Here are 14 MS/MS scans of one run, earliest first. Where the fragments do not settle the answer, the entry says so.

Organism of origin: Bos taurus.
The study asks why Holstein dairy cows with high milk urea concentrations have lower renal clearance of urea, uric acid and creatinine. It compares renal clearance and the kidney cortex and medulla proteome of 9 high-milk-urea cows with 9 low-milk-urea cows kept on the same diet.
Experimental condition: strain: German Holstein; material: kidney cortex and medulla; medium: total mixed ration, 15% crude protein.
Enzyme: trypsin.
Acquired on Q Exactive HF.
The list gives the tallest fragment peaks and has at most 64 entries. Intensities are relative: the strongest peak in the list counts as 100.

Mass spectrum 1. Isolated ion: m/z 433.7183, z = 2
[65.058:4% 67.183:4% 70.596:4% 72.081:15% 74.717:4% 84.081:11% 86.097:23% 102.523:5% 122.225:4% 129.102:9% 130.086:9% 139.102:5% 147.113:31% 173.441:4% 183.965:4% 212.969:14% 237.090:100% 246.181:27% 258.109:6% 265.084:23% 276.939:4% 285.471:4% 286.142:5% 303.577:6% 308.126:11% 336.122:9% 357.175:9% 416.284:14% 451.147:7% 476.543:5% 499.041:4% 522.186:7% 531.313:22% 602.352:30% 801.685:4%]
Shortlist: {"C[+47.9847]LADAVVK": "85%"}
Theoretical neutral mass: 865.4215 Da
Protein's organism: Bos taurus
Order not shown by the fragments: C1-L2
Ion assignments:
72.08  imm. V
84.08  imm. K-NH3
86.10  imm. L/I
129.10  y1-H2O+
130.09  y1-NH3+
147.11  y1+
237.09  a2+
246.18  y2+
258.11  int(ADA)
265.08  b2+
286.14  int(DAV)
308.13  a3+
336.12  b3+
357.18  int(ADAV)
416.28  y4+
451.15  b4+
522.19  b5+
531.31  y5+
602.35  y6+

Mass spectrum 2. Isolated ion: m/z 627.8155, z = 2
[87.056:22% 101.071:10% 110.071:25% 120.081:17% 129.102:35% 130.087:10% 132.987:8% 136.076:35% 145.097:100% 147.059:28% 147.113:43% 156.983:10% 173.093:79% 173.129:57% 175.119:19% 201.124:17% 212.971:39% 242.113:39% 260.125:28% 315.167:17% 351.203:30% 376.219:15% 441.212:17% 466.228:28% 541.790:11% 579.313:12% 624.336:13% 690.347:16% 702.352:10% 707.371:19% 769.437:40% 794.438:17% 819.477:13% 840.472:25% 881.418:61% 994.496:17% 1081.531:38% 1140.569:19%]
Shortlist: {"TASLC[+71.0371]QLDGFK picked at isotope +1": "99%"}
Theoretical neutral mass: 1252.6122 Da
Protein's organism: Bos taurus
Order not shown by the fragments: T1-A2, G9-F10
Ion assignments:
101.07  imm. Q
120.08  imm. F
129.10  y1-H2O+
130.09  y1-NH3+
145.10  a2+
147.11  y1+
173.09  b2+
173.13  int(SL-CO)
201.12  int(SL)
242.11  b3-H2O+
260.13  b3+
351.20  y3+
441.21  y7++
466.23  y4+
579.31  y5+
690.35  y6-NH3+
707.37  y6+
881.42  y7+
994.50  y8+
1081.53  y9+

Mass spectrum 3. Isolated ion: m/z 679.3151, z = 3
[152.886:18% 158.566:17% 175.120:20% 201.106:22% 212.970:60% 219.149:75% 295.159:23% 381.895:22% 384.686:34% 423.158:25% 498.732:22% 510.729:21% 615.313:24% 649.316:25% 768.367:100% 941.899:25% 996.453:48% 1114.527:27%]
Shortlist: {"FVEQLGSYDPMPNSHGEK picked at isotope +1": "60%"}
Ion assignments:
219.15  a2+
384.69  y7++
498.73  y9++
768.37  y7+
996.45  y9+

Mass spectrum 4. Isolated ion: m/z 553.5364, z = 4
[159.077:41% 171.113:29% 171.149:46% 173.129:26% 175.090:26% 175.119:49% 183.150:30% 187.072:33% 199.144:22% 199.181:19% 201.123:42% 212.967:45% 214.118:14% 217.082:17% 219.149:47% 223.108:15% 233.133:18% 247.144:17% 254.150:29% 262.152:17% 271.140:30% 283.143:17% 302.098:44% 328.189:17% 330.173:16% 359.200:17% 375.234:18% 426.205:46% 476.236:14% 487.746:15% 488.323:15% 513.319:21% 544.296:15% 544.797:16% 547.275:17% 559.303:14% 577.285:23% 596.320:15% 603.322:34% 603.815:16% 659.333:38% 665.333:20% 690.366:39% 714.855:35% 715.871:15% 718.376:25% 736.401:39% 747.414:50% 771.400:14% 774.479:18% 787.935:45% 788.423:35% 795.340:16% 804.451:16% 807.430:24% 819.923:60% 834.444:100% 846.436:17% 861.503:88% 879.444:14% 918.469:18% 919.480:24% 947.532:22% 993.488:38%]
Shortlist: {"MAGVNVPLVAM[+15.9949]HHAYVVTER picked at isotope +1": "80%"}
Ion assignments:
175.09  a2+
175.12  y1+
547.28  y9-H2O++
714.86  y12++
771.40  y13++
819.92  y14++

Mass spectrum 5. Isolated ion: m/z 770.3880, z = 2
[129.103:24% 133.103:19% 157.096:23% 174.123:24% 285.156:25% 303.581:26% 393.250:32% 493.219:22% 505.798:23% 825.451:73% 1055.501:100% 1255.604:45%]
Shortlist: {"VGQTVDDPYATFVK": "90%"}
Theoretical neutral mass: 1538.7617 Da
Protein's organism: Bos taurus
Order not shown by the fragments: V1-G2, T4-V5, P8-T11, F12-K14
Ion assignments:
129.10  a2+
157.10  b2+
285.16  b3+
393.25  y3+
825.45  y7+
1055.50  y9+
1255.60  y11+

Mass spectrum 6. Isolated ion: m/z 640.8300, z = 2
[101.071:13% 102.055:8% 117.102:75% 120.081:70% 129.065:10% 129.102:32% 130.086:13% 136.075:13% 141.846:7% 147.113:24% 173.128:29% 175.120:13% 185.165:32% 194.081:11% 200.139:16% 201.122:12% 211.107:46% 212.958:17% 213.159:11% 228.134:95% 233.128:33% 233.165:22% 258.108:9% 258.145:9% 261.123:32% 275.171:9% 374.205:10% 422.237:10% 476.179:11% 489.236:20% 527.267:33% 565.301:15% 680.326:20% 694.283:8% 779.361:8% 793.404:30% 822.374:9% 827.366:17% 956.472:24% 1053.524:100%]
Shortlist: {"VQPYLDE[+14.0157]FQK": "90%"}
Theoretical neutral mass: 1279.6449 Da
Protein's organism: Bos taurus
Order not shown by the fragments: V1-Q2
Ion assignments:
101.07  imm. Q
120.08  imm. F
129.10  y1-H2O+
130.09  y1-NH3+
136.08  imm. Y
147.11  y1+
200.14  a2+
211.11  b2-NH3+
228.13  b2+
233.13  int(PY-CO)
258.15  y2-NH3+
261.12  int(PY)
275.17  y2+
374.21  int(PYL)
422.24  y3+
489.24  int(PYLD)
527.27  y8++
565.30  y4+
680.33  y5+
779.36  int(PYLDE[+14.0157]F)
793.40  y6+
956.47  y7+
1053.52  y8+

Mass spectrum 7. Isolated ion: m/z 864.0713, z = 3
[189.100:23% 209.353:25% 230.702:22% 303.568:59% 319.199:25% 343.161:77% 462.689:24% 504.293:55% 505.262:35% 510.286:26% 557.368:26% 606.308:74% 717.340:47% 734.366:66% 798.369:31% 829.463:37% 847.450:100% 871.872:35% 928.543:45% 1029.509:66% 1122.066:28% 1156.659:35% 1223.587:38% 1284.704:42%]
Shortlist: {"ISFRPGNQEC[+71.0371]YDNFLQTGETAK picked at isotope +1": "90%"}
Theoretical neutral mass: 2588.1966 Da
Protein's organism: Bos taurus
Order not shown by the fragments: I1-R4, P5-E9, C10-Y11, D12-F14, G18-E19, T20-K22
Ion assignments:
319.20  y3+
504.29  b4+
505.26  y5+
606.31  y6+
717.34  y7-NH3+
734.37  y7+
847.45  y8+
1029.51  b9+
1223.59  y11+

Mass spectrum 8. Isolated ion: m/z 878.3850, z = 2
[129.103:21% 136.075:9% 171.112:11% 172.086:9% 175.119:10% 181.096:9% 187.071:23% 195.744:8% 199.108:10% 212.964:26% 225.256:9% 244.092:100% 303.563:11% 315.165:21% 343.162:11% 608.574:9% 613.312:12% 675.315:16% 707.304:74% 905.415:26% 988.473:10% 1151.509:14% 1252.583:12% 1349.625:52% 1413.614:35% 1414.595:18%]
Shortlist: {"DAGVPTYM[+15.9949]YEFQYR": "90%"}
Theoretical neutral mass: 1754.7610 Da
Protein's organism: Bos taurus
Order not shown by the fragments: D1-A2, P5-M8, Y9-E10, F11-Y13
Ion assignments:
136.08  imm. Y
171.11  int(PT-CO)
175.12  y1+
181.10  int(PT-H2O)
187.07  b2+
199.11  int(PT)
244.09  b3+
315.17  a4+
343.16  b4+
613.31  y4+
675.32  y10-CH4SO++
707.30  y10++
905.42  y6+
1151.51  y8-CH4SO+
1349.63  y10-CH4SO+
1413.61  y10+

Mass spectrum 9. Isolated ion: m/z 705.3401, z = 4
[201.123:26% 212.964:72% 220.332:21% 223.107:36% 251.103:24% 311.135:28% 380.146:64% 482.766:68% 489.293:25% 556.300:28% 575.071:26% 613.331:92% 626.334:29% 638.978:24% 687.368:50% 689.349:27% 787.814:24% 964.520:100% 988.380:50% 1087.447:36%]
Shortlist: {"NSDRPC[+71.0371]DEVQEVVYFPAAVHDNLK picked at isotope +2": "90%"}
Theoretical neutral mass: 2815.3235 Da
Protein's organism: Bos taurus
Order not shown by the fragments: N1-E8, Q10-V12, V13-Y14, P16-V19, H20-K24
Ion assignments:
482.77  y9++
556.30  y10++
626.33  y5+
687.37  y12++
964.52  y9+
988.38  b8+
1087.45  b9+

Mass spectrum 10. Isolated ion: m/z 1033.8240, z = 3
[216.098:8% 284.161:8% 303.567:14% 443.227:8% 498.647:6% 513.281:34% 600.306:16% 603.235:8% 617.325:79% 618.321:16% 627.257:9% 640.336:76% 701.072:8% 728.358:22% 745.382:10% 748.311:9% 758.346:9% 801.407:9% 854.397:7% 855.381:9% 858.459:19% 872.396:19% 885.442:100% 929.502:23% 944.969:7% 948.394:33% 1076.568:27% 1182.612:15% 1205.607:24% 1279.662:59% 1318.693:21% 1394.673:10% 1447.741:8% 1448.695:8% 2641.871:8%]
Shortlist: {"LSEEDALNPFTSQGSQDPPSLPSTSPPGSR picked at isotope +1": "90%"}
Theoretical neutral mass: 3097.4476 Da
Protein's organism: Bos taurus
Order not shown by the fragments: L1-L7, P9-Q16, P19-L21, P22-T24, P26-R30
Ion assignments:
216.10  int(SQ)
443.23  y9++
513.28  y5+
600.31  y6+
627.26  b6-H2O+
640.34  y13++
758.35  b7+
854.40  b8-H2O+
855.38  b8-NH3+
872.40  b8+
885.44  y9+
1182.61  y12+
1279.66  y13+
1394.67  y14+

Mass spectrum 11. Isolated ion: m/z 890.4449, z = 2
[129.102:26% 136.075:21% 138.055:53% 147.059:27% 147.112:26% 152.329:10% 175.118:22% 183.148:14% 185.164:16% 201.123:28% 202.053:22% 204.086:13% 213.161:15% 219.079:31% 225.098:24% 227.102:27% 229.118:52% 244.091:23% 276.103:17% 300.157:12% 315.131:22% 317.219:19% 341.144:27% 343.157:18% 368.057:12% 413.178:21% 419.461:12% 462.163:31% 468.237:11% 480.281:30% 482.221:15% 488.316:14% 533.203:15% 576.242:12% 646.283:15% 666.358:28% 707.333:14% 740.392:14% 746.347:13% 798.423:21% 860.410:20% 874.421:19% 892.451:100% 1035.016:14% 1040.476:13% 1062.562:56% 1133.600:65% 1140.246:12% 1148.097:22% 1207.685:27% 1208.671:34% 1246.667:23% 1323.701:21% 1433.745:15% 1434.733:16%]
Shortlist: {"AM[+15.9949]QDALAGLPEWYGIK picked at isotope +1": "99%"}
Theoretical neutral mass: 1777.8709 Da
Protein's organism: Bos taurus
Order not shown by the fragments: A1-M2, Q3-D4, G8-L9, P10-E11, G14-I15
Ion assignments:
129.10  y1-H2O+
136.08  imm. Y
147.11  y1+
219.08  b2+
315.13  int(QDA)
317.22  y3+
413.18  int(PEW)
462.16  b4+
480.28  y4+
533.20  b5+
576.24  int(PEWY)
646.28  b6+
666.36  y5+
746.35  int(PEWYGI)
892.45  y7+
1062.56  y9+
1133.60  y10+
1246.67  y11+

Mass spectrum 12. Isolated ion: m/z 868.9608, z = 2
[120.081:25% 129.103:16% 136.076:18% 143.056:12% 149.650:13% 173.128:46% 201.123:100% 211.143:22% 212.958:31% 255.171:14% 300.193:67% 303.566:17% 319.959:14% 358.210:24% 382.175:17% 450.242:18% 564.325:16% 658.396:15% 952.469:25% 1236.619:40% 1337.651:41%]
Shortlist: {"SLVVTGNLLDFEETAK picked at isotope +1": "90%"}
Theoretical neutral mass: 1734.9040 Da
Protein's organism: Bos taurus
Order not shown by the fragments: S1-L2, G6-L8, L9-K16
Ion assignments:
120.08  imm. F
129.10  y1-H2O+
173.13  a2+
201.12  b2+
300.19  b3+
952.47  y8+
1236.62  y11+
1337.65  y12+

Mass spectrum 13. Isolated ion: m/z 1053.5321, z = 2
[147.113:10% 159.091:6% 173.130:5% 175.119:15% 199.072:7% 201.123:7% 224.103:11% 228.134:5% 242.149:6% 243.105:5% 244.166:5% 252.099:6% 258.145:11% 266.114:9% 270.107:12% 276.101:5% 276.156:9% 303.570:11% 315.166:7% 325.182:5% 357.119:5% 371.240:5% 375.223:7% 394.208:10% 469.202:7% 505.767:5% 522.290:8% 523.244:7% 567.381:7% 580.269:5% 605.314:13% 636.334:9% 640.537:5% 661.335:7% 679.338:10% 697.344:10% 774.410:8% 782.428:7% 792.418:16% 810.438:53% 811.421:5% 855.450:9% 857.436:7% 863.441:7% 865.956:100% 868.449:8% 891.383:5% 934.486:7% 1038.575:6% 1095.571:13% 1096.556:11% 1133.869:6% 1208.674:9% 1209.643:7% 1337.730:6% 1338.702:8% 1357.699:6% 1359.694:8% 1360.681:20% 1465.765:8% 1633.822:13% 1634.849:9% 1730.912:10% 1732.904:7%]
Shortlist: {"EC[+71.0371]APPAQELGGLFQAFVEK picked at isotope +1": "90%"}
Theoretical neutral mass: 2104.0299 Da
Protein's organism: Bos taurus
Order not shown by the fragments: E1-A3, P4-A6, G11-L12, F13-A15
Ion assignments:
147.11  y1+
228.13  int(LGG)
258.15  y2-H2O+
276.10  a2+
276.16  y2+
357.12  b3-H2O+
375.22  y3+
394.21  int(PPAQ)
522.29  y4+
636.33  int(PPAQEL)
857.44  y16-NH3++
865.96  y16++
868.45  y7+
1038.58  y9+
1095.57  y10+
1208.67  y11+
1337.73  y12+
1465.77  y13+
1730.91  y16+

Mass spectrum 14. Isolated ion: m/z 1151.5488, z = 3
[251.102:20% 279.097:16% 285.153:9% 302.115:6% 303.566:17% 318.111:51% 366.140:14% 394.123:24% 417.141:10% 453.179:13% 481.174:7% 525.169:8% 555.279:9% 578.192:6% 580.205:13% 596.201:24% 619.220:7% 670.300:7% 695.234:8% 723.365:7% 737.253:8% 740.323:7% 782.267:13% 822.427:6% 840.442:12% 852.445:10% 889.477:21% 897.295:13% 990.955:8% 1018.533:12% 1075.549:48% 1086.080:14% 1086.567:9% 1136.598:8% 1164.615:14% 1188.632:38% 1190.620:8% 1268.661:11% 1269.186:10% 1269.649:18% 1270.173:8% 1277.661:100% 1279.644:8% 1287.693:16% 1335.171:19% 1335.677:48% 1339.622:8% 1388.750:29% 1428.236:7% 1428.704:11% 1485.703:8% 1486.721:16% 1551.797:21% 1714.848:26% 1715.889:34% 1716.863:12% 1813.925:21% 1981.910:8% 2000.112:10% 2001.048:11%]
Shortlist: {"AMDYDWDPEGTGLSVVYYTVLGEGSNSGAIKR picked at isotope +2": "90%"}
Theoretical neutral mass: 3449.6086 Da
Protein's organism: Bos taurus
Order not shown by the fragments: A1-D3, P8-E9, G10-V15, G24-R32
Ion assignments:
251.10  int(DY-CO)
279.10  int(DY)
302.12  int(DW)
318.11  b3+
394.12  int(DYD)
417.14  int(DWD)
453.18  a4+
481.17  b4+
555.28  int(PEGTGL)
578.19  b5-H2O+
580.21  int(DYDW)
596.20  b5+
782.27  b6+
889.48  y9+
897.30  b7+
1018.53  y10+
1075.55  y11+
1164.62  y23++
1188.63  y12+
1268.66  y25-H2O++
1277.66  y25++
1287.69  y13+
1335.17  y26++
1335.68  y26++ isotope
1388.75  y14+
1428.24  y27++
1485.70  y28++
1551.80  y15+
1714.85  y16+
1813.93  y17+